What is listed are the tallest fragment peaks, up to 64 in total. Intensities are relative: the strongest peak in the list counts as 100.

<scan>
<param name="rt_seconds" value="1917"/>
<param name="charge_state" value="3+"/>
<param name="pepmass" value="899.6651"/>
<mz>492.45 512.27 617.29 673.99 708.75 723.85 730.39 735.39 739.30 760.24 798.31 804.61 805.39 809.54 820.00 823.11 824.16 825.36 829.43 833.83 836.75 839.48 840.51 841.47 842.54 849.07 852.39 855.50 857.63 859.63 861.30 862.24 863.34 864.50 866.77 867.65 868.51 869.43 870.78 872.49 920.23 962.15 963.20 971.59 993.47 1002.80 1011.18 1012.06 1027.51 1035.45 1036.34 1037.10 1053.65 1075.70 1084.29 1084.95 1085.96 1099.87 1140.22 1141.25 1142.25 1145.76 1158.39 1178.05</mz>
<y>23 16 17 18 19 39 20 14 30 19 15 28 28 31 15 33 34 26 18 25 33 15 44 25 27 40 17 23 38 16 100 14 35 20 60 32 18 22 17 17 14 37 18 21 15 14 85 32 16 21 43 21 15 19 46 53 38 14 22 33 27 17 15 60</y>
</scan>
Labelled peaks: 861.30 [y13^2 or y22^3], 1011.18 [y15^2], 1084.29 [b19^2 or y16^2], 857.63 [b15^2], 739.30 [y12^2], 842.54 [y21^3], 492.45 [y8^2], 730.39 [y6], 673.99 [y11^2], 617.29 [y5], 512.27 [b7-18 or y4-18], 920.23 [b9]
Peptide: DGGGGGEFY[+79.9663]GY[+79.9663]MTM[+15.9949]DRPLSHC[+58.0055]GR
Conf.: 40%
Alternatives: DGGGGGEFY[+79.9663]GYMTM[+15.9949]DRPLS[+79.9663]HC[+58.0055]GR, probability 20%; DGGGGGEFY[+79.9663]GY[+79.9663]M[+15.9949]TMDRPLSHC[+58.0055]GR, probability 15%; DGGGGGEFY[+79.9663]GYMT[+79.9663]M[+15.9949]DRPLSHC[+58.0055]GR, probability 10%
Protein: Insulin receptor substrate 2 (IRS2, Q9Y4H2); Residues: 532-554; Protein's organism: Homo sapiens

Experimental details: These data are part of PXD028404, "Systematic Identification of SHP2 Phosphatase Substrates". Taxonomy: Homo sapiens. Conditions of this sample: strain: HEK293 SHP2 knockout; material: cells; genotype: SHP2 C459S/D425A substrate-trapping mutant; treatment: EGF; extract: SHP2 substrate-trap immunoprecipitation, PolyMAC phosphopeptide enrichment. The digest was prepared with trypsin. Data were collected with CID fragmentation on LTQ Orbitrap Velos. Low-resolution MS/MS; allow 0.5 m/z on fragment masses.